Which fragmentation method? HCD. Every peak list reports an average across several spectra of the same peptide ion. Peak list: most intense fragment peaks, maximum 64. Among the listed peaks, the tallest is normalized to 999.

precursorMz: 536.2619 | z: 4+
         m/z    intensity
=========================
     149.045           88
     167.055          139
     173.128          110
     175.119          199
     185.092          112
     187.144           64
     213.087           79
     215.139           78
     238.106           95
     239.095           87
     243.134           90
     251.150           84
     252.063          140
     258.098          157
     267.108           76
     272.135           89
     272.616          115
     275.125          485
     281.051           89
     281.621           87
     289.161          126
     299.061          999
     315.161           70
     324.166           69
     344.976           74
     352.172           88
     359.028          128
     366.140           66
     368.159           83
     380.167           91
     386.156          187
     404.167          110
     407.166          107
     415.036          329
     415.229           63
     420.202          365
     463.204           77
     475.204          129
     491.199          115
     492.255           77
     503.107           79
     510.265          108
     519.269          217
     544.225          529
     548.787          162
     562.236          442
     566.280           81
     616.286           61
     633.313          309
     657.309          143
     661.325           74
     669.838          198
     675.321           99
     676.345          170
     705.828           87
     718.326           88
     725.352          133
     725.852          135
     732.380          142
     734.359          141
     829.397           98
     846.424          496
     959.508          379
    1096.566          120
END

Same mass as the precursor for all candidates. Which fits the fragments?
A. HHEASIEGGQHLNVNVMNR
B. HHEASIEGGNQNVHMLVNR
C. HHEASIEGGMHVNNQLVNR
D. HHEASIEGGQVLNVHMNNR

It is A, HHEASIEGGQHLNVNVMNR. Matching the b and y ions to the spectrum gives 20 for A, 11 for B, 11 for C and 14 for D.

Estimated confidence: very strong, 99%
Labelled peaks: 175.119: y1, 215.139: internal IE-CO, 238.106: b4++, 243.134: internal IE, 251.150: internal HL, 267.108: internal HE, 272.135: y2-NH3, 272.616: b5-H2O++, 275.125: b2, 281.621: b5++, 289.161: y2, 380.167: internal GGQH, 386.156: b3-H2O, 404.167: b3, 420.202: y3, 475.204: b4, 519.269: y4, 544.225: b5-H2O, 548.787: y9++, 562.236: b5, 616.286: y5-NH3, 633.313: y5, 657.309: b6-H2O, 661.325: y12-NH3++, 669.838: y12++, 675.321: b6, 705.828: b13++, 725.352: y13-H2O++, 725.852: y13-NH3++, 732.380: y6, 734.359: y13++, 829.397: y7-NH3, 846.424: y7, 959.508: y8, 1096.566: y9